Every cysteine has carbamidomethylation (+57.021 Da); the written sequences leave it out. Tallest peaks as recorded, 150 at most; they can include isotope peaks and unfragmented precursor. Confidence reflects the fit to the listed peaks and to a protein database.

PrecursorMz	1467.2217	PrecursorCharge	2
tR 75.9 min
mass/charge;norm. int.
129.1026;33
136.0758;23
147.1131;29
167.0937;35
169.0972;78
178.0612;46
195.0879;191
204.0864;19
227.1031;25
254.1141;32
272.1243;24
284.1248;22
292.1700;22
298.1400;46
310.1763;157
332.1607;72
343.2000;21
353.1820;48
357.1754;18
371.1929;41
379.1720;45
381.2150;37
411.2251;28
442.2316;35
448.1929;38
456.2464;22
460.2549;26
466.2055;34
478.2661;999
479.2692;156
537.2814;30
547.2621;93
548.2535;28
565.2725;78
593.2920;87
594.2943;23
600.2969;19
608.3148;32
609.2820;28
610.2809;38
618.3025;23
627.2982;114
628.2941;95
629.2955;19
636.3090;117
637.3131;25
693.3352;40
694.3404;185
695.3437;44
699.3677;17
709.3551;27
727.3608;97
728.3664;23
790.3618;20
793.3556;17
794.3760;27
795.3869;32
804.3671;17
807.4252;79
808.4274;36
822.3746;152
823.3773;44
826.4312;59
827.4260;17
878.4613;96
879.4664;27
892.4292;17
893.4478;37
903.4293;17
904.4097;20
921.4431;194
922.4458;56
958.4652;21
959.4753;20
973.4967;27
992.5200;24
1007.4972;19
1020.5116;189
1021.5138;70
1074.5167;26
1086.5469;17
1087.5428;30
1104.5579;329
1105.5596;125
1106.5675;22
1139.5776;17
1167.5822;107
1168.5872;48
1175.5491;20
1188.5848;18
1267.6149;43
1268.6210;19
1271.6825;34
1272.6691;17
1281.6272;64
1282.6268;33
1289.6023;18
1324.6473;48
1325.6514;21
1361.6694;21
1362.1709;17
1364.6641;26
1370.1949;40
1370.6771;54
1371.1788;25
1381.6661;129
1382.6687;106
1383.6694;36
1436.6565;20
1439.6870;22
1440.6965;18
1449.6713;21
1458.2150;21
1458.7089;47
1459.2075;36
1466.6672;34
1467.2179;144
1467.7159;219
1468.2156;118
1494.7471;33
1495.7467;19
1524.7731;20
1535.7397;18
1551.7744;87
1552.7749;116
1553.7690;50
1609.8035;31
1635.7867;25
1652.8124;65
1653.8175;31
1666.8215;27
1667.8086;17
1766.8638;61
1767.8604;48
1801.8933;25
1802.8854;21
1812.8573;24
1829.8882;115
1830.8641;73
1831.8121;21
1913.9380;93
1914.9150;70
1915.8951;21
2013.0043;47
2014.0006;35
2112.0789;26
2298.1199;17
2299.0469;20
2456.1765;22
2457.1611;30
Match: GHPSSVAGEVVFNTGLGGYPEAITDPAYK (99%)
Elemental formula: C132H197N33O43
Calculated mass: 2932.4243 Da
Mass error: +1.5 ppm
Neutral mass: 2932.429 Da
Residues whose order the peaks leave open: G1-H2, P3-S4
Fragment annotation: {"129.1026": "y1-H2O+", "136.0758": "imm Y", "147.1131": "y1+", "167.0937": "a2+", "169.0972": "internal PA", "195.0879": "b2+", "227.1031": "internal PE", "254.1141": "internal PSS-H2O", "272.1243": "internal PSS", "284.1248": "internal DPA", "298.1400": "internal PEA", "310.1763": "y2+", "332.1607": "internal PAY", "357.1754": "internal VAGE", "371.1929": "internal PSSV", "379.1720": "b4+", "381.2150": "y3+", "411.2251": "internal PEAI", "442.2316": "internal PSSVA", "448.1929": "b5-H2O+", "460.2549": "y4-H2O+", "466.2055": "b5+", "478.2661": "y4+", "479.2692": "y4+ 13C", "537.2814": "a6+", "547.2621": "b6-H2O+", "565.2725": "b6+", "593.2920": "y5+", "594.2943": "y5+ 13C", "608.3148": "a7+", "618.3025": "b7-H2O+", "627.2982": "internal PEAITD", "636.3090": "b7+", "637.3131": "b7+ 13C", "693.3352": "b8+", "694.3404": "y6+", "695.3437": "y6+ 13C", "794.3760": "a9+", "804.3671": "b9-H2O+", "807.4252": "y7+", "808.4274": "y7+ 13C", "822.3746": "b9+", "823.3773": "b9+ 13C", "878.4613": "y8+", "879.4664": "y8+ 13C", "893.4478": "a10+", "903.4293": "b10-H2O+", "921.4431": "b10+", "922.4458": "b10+ 13C", "992.5200": "a11+", "1007.4972": "y9+", "1020.5116": "b11+", "1021.5138": "b11+ 13C", "1086.5469": "y10-H2O+", "1087.5428": "y10-NH3+", "1104.5579": "y10+", "1105.5596": "y10+ 13C", "1106.5675": "y10+ 13C2", "1167.5822": "b12+", "1168.5872": "b12+ 13C", "1267.6149": "y11+", "1268.6210": "y11+ 13C", "1281.6272": "b13+", "1282.6268": "b13+ 13C", "1324.6473": "y12+", "1325.6514": "y12+ 13C", "1361.6694": "y27-NH3++", "1362.1709": "y27-NH3++ 13C", "1364.6641": "b14-H2O+", "1370.1949": "y27++", "1381.6661": "y13+", "1382.6687": "y13+ 13C", "1383.6694": "y13+ 13C2", "1439.6870": "b15+", "1440.6965": "b15+ 13C", "1458.2150": "precursor-H2O++", "1458.7089": "precursor-NH3++", "1459.2075": "precursor-NH3++ 13C", "1467.2179": "precursor++", "1467.7159": "precursor++ 13C", "1468.2156": "precursor++ 13C2", "1494.7471": "y14+", "1495.7467": "y14+ 13C", "1524.7731": "a16+", "1535.7397": "b16-NH3+", "1551.7744": "y15+", "1552.7749": "b16+", "1553.7690": "b16+ 13C", "1609.8035": "b17+", "1635.7867": "y16-NH3+", "1652.8124": "y16+", "1653.8175": "y16+ 13C", "1666.8215": "b18+", "1766.8638": "y17+", "1767.8604": "y17+ 13C", "1801.8933": "a19+", "1802.8854": "a19+ 13C", "1812.8573": "b19-NH3+", "1829.8882": "b19+", "1913.9380": "y18+", "2013.0043": "y19+", "2014.0006": "y19+ 13C", "2112.0789": "y20+", "2298.1199": "y22+", "2456.1765": "b25+", "2457.1611": "b25+ 13C"}

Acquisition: The origin of the sample is Homo sapiens. Conditions of this sample: material: liver tissue; method: LC-MS/MS, Q Exactive HF. Frag. method: HCD.